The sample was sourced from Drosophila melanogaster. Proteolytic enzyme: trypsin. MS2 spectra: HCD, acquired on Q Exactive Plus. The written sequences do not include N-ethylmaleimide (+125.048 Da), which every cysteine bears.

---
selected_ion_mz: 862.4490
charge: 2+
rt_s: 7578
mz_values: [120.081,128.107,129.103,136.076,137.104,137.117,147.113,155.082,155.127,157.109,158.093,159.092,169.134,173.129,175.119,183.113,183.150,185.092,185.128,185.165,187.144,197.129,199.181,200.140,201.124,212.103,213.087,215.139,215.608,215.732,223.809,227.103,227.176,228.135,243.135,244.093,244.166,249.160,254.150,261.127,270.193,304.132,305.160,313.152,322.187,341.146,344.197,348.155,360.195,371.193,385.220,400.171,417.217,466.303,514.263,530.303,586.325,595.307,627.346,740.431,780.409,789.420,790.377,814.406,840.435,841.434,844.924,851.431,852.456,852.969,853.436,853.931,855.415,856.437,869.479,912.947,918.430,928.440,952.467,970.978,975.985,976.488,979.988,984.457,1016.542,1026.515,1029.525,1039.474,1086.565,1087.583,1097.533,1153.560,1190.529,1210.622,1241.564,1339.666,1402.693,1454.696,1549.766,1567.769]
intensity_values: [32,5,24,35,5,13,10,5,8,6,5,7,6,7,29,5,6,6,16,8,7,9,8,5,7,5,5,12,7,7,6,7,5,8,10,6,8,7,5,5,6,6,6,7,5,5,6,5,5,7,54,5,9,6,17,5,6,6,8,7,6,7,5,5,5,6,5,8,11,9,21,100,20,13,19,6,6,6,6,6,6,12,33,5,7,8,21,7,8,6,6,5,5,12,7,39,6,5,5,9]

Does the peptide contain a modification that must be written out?
No, nothing to report.

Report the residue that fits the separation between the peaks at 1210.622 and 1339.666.
The two peaks differ by 129.044; this matches glutamate (E), residue mass 129.043.

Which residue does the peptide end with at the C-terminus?
Arginine (R).

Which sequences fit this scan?
#1 RLDEILEFANSNFR, 90%

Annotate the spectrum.
120.081 immonium F | 157.109 y1-H2O | 158.093 y1-NH3 | 175.119 y1 | 199.181 int. IL-CO | 215.139 int. EI-CO | 227.176 int. IL | 243.135 int. EI | 270.193 b2 | 305.160 y2-NH3 | 322.187 y2 | 348.155 int. EFA | 385.220 b3 | 514.263 b4 | 627.346 b5 | 740.431 b6 | 853.436 parent-H2O²⁺ | 853.931 parent-NH3²⁺ | 855.415 y7 | 869.479 b7 | 984.457 y8 | 1016.542 b8 | 1087.583 b9 | 1097.533 y9 | 1210.622 y10 | 1339.666 y11 | 1402.693 b12 | 1454.696 y12 | 1549.766 b13 | 1567.769 y13

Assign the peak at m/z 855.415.
It is y7 at m/z 855.415: the last 7 residues (FANSNFR), charge 1+.